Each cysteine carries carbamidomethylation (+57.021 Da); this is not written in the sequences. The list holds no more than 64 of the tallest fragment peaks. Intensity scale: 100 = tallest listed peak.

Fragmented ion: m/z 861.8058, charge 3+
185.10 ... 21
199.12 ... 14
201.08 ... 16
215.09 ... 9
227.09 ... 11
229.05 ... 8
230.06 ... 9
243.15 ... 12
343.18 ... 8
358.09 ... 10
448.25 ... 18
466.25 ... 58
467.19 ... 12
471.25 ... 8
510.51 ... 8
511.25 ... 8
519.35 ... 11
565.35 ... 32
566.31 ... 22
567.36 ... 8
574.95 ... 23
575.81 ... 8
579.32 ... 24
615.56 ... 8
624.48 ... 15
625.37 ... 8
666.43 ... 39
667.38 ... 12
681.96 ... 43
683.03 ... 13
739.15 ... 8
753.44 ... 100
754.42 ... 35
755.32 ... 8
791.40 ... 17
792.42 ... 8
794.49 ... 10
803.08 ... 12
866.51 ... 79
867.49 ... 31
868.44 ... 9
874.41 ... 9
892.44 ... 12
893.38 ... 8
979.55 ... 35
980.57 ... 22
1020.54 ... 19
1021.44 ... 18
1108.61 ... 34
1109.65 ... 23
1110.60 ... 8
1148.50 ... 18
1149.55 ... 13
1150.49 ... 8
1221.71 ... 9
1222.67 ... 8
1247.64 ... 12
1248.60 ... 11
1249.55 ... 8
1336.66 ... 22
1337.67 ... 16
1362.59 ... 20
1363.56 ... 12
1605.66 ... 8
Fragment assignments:
m/z 185.10: y1 +R(+10.01)
m/z 466.25: y4 +PAL
m/z 579.32: y5 +L
m/z 666.43: y6 +S
m/z 753.44: y7 +S
m/z 866.51: y8 +L
m/z 979.55: y9 +I
m/z 1108.61: y10 +E
m/z 1221.71: y11 +I
m/z 1336.66: y12 +D
m/z 227.09: b2 +IL
m/z 565.35: b5 +SHN
m/z 791.40: b7 +PE
m/z 892.44: b8 +T
m/z 1020.54: b9 +Q
m/z 511.25: b9^2
m/z 1148.50: b10 +Q
m/z 574.95: b10^2
m/z 1247.64: b11 +V
m/z 624.48: b11^2
m/z 1362.59: b12 +D
m/z 681.96: b12^2
m/z 803.08: b14^2 +IE
m/z 448.25: y4-H2O
m/z 874.41: b8-H2O
m/z 615.56: b11-H2O^2
m/z 199.12: a2
m/z 467.19: y4 isotope
m/z 667.38: y6 isotope
m/z 754.42: y7 isotope
m/z 792.42: b7 isotope
m/z 867.49: y8 isotope
m/z 893.38: b8 isotope
m/z 980.57: y9 isotope
m/z 1109.65: y10 isotope
m/z 1149.55: b10 isotope
m/z 1222.67: y11 isotope
m/z 1248.60: b11 isotope
m/z 1337.67: y12 isotope
m/z 1363.56: b12 isotope
Peptide candidates:
1. ILSHNPETQQVDIEILSSLPALR(+10.01) (prob. 0.99)
Modified residues: a heavy SILAC label on R23
Elemental formula: C107[13C]6H189N27[15N]4O37
Theoretical neutral mass: 2582.3943 Da
Explained intensity: 79%
Bonds covered: 16 of 22
Species: Homo sapiens
Neutral mass: 2582.396 Da
Residues whose order the peaks leave open: S3-N5, P6-E7, P20-L22

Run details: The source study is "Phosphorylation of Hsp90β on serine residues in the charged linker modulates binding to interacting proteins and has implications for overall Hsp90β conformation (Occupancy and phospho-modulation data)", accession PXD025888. The sample originates from Homo sapiens. The peptides were measured on Orbitrap Fusion. Fragment tolerance: 0.5 m/z.